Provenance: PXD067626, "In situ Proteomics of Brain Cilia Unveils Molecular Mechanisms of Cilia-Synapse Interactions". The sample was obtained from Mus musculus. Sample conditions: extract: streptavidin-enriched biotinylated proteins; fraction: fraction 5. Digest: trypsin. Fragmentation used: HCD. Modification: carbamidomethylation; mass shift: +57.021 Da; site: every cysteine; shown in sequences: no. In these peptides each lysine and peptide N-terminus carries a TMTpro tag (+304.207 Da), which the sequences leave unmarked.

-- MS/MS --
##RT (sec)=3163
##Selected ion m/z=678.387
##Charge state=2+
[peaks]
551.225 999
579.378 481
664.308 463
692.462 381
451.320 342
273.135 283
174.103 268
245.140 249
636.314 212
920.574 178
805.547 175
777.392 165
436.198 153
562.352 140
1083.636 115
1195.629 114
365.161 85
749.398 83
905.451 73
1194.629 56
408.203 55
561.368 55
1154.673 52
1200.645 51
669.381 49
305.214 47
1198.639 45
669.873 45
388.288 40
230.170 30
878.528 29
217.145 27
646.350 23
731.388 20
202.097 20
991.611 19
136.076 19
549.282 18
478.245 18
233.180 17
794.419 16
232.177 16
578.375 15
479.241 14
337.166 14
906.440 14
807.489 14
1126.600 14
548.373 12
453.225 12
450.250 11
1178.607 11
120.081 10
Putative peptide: DEDLAGK
P(correct): 0.80
Not ruled out: -
Precursor neutral mass: 1354.759 Da
Ions assigned: 305.21 cleaved tag, 451.32 y1, 549.28 b2, 561.37 y3-H2O, 562.35 y3-NH3, 579.38 y3, 636.31 a3, 664.31 b3, 669.38 precursor-H2O^2, 669.87 precursor-NH3^2, 692.46 y4, 749.40 a4, 777.39 b4, 807.49 y5, 905.45 b6